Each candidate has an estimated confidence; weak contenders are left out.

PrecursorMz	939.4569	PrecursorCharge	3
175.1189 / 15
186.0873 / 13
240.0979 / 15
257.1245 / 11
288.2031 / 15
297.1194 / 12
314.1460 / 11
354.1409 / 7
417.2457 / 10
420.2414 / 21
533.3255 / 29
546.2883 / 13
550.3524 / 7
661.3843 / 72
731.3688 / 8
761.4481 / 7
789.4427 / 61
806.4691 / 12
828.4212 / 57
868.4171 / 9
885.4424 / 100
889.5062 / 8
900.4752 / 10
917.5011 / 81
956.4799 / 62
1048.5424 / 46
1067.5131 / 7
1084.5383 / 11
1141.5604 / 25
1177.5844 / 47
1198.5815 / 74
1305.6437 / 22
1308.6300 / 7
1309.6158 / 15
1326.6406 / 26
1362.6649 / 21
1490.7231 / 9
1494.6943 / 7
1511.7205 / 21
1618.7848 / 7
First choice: [+304.2071]-DLQQQMEQGQQGGQAGPGQEELR
ID confidence: 99%
Theoretical neutral mass: 2815.3480 Da; Precursor error: +0.3 ppm; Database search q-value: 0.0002
Identified fragments:
175.1189 / 15 [y1]
186.0873 / 13 [int QG]
240.0979 / 15 [unassigned]
257.1245 / 11 [int QQ]
288.2031 / 15 [y2]
297.1194 / 12 [unassigned]
314.1460 / 11 [int QGQ]
354.1409 / 7 [unassigned]
417.2457 / 10 [y3]
420.2414 / 21 [b1]
533.3255 / 29 [b2]
546.2883 / 13 [y4]
550.3524 / 7 [unassigned]
661.3843 / 72 [b3]
731.3688 / 8 [y6]
761.4481 / 7 [a4]
789.4427 / 61 [b4]
806.4691 / 12 [unassigned]
828.4212 / 57 [y7]
868.4171 / 9 [y8-NH3]
885.4424 / 100 [y8]
889.5062 / 8 [a5]
900.4752 / 10 [b5-NH3]
917.5011 / 81 [b5]
956.4799 / 62 [y9]
1048.5424 / 46 [b6]
1067.5131 / 7 [y10-NH3]
1084.5383 / 11 [y10]
1141.5604 / 25 [y11]
1177.5844 / 47 [b7]
1198.5815 / 74 [y12]
1305.6437 / 22 [b8]
1308.6300 / 7 [y13-H2O]
1309.6158 / 15 [y13-NH3]
1326.6406 / 26 [y13]
1362.6649 / 21 [b9]
1490.7231 / 9 [b10]
1494.6943 / 7 [y15-NH3]
1511.7205 / 21 [y15]
1618.7848 / 7 [b11]

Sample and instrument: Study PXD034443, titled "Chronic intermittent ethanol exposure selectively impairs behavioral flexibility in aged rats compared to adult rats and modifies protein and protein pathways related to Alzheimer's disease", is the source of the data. Sample organism: Rattus norvegicus. Recorded for this sample: material: hippocampus; time: aged (70 weeks old at start); tmt mix: ethanol gavage and water gavage rats; fraction: 9. Proteins were cut into peptides with trypsin. The instrument in this experiment was Q Exactive HF.